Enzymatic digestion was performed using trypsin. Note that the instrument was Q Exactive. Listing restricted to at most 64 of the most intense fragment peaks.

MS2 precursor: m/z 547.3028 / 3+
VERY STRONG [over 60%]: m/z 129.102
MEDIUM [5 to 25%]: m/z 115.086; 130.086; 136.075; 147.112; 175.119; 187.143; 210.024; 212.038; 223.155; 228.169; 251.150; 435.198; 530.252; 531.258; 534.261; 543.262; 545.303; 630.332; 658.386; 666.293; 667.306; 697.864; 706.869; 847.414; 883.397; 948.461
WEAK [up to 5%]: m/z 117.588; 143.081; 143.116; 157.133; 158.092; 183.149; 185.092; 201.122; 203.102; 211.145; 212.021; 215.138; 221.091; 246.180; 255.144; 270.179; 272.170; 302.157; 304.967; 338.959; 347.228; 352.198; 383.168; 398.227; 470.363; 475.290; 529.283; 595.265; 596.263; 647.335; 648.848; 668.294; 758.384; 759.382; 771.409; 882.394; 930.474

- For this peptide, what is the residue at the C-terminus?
  The residue is lysine (K).

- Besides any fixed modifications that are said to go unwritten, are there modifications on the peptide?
  No reportable modification.

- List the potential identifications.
  VKITLHTAEGDQTVK
Confidence: 0.99
Next best: -

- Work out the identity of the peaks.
  129.102 y1-H2O
948.461 y9
147.112 y1
130.086 y1-NH3
543.262 y10^2
534.261 y10-H2O^2
847.414 y8
706.869 y13^2
228.169 b2
697.864 b13^2
352.198 int(TLH)
246.180 y2
347.228 y3
647.335 y6
475.290 y4
211.145 b2-NH3

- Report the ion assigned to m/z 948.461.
  m/z 948.461 is labelled y9, which refers to the last 9 residues (TAEGDQTVK), charge 1+.

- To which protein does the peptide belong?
  DUF4340 domain-containing protein (NITMOv2_1172, A0A0K2G9H5), residues 260 to 274.